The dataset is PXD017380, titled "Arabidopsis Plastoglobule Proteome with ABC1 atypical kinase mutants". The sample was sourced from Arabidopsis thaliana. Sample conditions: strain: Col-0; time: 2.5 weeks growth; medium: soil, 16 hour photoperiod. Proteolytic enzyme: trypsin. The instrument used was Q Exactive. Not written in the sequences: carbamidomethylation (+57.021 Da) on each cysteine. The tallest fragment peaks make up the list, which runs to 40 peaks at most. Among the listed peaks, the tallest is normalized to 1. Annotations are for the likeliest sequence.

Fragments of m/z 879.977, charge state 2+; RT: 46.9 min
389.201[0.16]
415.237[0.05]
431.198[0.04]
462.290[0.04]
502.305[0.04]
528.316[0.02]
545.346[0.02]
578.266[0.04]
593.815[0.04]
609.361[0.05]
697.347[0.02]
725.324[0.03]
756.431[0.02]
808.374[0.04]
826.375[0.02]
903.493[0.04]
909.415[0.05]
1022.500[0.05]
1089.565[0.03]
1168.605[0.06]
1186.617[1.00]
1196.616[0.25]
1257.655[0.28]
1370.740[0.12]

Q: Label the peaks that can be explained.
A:
- 462.290: y4
- 609.361: y5
- 756.431: y6
- 903.493: y7
- 1089.565: y9
- 1186.617: y10
- 593.815: y10++
- 1257.655: y11
- 1370.740: y12
- 502.305: b4
- 1168.605: y10-H2O
- 578.266: PGEFF internal

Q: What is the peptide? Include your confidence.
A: FLQLAPGEFFFTTLK (confidence 0.99)

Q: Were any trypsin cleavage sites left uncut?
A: No site was missed.

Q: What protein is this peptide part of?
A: Sec-independent protein translocase protein TATC, chloroplastic (TATC, Q9SJV5), residues 160 to 174 (not unique: other genes encoding it, 1).